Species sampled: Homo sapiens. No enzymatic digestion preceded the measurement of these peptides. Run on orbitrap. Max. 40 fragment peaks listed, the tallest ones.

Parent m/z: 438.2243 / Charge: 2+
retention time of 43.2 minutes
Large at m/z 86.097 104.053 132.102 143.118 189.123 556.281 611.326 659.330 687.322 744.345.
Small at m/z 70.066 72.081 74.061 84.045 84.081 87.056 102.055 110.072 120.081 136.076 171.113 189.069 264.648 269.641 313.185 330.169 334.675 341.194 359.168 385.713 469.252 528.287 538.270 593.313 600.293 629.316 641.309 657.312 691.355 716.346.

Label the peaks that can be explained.
| m/z | ion |
|---|---|
| 189.12 | y2 |
| 86.10 | imm(L/I) |
| 556.28 | b5 |
| 132.10 | y1 |
| 744.35 | b7 |
| 687.32 | b6 |
| 659.33 | a6 |
| 104.05 | imm(M) |
| 70.07 | imm(P) |
| 657.31 | internal PRQSMG |
| 716.35 | a7 |
| 538.27 | b5-H2O |
| 469.25 | b4 |
| 528.29 | a5 |
| 171.11 | y2-H2O |
| 341.19 | b3 |
| 269.64 | b5-H2O++ |
| 691.36 | y6 |
| 84.05 | imm(Q-NH3) |
| 600.29 | internal PRQSM |
| 189.07 | internal MG |

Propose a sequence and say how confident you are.
#1 SPRQSMGL [0.99]

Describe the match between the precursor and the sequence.
The theoretical value, m/z 438.2238, yields a relative error of +1.1 ppm.

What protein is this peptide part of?
Neuron navigator 2 (NAV2, Q8IVL1), residues 1977 to 1984.

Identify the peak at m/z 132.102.
For m/z 132.102, the assignment is y1: the last residue (L), charge 1+.